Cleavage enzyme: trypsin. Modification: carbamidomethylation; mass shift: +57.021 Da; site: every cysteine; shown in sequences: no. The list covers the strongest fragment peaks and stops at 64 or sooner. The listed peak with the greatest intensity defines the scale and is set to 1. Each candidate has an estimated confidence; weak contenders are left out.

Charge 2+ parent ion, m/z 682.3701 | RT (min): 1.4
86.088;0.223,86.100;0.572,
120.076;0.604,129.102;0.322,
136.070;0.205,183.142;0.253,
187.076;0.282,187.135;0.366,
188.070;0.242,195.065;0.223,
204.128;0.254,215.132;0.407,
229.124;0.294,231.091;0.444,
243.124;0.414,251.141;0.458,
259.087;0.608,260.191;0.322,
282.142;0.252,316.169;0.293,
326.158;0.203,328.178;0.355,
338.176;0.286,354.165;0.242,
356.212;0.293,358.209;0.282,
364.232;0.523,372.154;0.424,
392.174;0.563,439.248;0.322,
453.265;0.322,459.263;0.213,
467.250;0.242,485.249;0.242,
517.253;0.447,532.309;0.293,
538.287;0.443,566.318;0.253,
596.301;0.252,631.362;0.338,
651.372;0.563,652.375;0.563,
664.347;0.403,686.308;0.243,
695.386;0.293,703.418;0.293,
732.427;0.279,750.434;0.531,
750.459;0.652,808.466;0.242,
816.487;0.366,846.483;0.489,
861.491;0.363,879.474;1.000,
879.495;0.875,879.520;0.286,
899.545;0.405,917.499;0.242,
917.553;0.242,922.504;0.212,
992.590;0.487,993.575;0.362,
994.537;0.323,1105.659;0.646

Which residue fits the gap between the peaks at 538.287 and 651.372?
A difference of 113.085 is observed; it matches leucine or isoleucine (L/I), residue mass 113.084.

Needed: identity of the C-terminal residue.
Lysine, written K.

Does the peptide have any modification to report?
Nope.

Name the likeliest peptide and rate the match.
EELLEVIDYLK, probability 0.99

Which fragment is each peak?
538.287 -> y4, 651.372 -> y5, 750.434 -> y6, 879.474 -> y7, 1105.659 -> y9, 129.102 -> y1-H2O, 732.427 -> y6-H2O, 354.165 -> b3-H2O, 467.250 -> b4-H2O, 596.301 -> b5-H2O

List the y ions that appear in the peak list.
y4, y5, y6, y7 and y9.

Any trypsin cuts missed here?
It has none.